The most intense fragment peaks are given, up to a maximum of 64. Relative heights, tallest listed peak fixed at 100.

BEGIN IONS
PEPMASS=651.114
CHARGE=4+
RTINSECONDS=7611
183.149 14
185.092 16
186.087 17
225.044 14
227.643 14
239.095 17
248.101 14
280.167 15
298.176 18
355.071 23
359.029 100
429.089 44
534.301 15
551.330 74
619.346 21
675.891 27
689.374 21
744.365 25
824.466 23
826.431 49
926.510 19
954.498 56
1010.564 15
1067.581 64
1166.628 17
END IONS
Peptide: NASSERVPIPSLLAVGAIHQC(+57.02)LIR
Confidence: high
Modifications: carbamidomethylation on C21
Monoisotopic mass: 2600.4221 Da
Cleavages seen: 10 of 23
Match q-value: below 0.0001
Source protein: glutamate synthase (NADH) (CELE_W07E11.1, K8F7V7)
Location: 658-681
Measured neutral mass: 2600.427 Da
Residues whose order the peaks leave open: N1-A2, S3-V7, P8-I9, P10-L12, A17-I18, Q20-R24
Explained peaks: internal PS 185.092, b2 186.087, internal IPS-H2O 280.167, internal IPS 298.176, y9^2+ 534.301, y11^2+ 619.346, y12^2+ 675.891, y5 689.374, b7 744.365, y15^2+ 824.466, y6 826.431, a9 926.510, b9 954.498, y8 1010.564, y9 1067.581, y10 1166.628

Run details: Species sampled: Caenorhabditis elegans. Experimental condition: material: whole animals, neuronal proteins labelled by TurboID; genotype: pan-neuronal pkc-1(A160E) gain of function; pan-neuronal TurboID; time: young adult; extract: streptavidin-enriched proteins, total peptides. Digestion was done with trypsin. MS/MS on Q Exactive HF, fragmentation by HCD.